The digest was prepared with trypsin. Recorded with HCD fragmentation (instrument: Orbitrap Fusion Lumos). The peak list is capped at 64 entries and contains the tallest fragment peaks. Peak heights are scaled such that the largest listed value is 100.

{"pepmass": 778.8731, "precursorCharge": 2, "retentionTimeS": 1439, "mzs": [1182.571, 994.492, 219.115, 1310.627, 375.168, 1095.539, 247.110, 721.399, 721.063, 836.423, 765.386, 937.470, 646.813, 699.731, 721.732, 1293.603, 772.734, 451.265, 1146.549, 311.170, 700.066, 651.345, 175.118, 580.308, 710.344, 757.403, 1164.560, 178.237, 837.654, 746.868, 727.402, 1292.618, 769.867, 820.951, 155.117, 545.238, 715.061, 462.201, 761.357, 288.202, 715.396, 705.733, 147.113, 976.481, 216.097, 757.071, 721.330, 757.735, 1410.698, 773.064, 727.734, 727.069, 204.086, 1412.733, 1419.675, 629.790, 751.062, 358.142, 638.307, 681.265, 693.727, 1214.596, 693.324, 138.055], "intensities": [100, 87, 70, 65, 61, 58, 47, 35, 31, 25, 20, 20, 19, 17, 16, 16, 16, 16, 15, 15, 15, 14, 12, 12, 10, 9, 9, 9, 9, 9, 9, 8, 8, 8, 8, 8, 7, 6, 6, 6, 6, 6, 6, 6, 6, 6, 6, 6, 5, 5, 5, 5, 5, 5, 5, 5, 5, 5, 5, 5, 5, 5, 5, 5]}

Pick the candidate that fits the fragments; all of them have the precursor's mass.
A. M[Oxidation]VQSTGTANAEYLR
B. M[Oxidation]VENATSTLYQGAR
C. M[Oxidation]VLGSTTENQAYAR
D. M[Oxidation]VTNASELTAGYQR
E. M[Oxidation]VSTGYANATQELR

M[Oxidation]VQSTGTANAEYLR, option A. b and y ion matches: 15 for A, 3 for B, 3 for C, 6 for D and 4 for E.

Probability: 99%
Fragment assignments: y1 = 175.118; QS internal = 216.097; a2 = 219.115; b2 = 247.110; y2 = 288.202; b3-64 = 311.170; b3-17 = 358.142; b3 = 375.168; y3 = 451.265; b4 = 462.201; b5-18 = 545.238; y4 = 580.308; y12-18^2+ = 646.813; y5 = 651.345; p-64^2+ = 746.868; y6 = 765.386; p-18^2+ = 769.867; y7 = 836.423; y8 = 937.470; y9-18 = 976.481; y9 = 994.492; y10 = 1095.539; y11-18 = 1164.560; y11 = 1182.571; y12-18 = 1292.618; y12-17 = 1293.603; y12 = 1310.627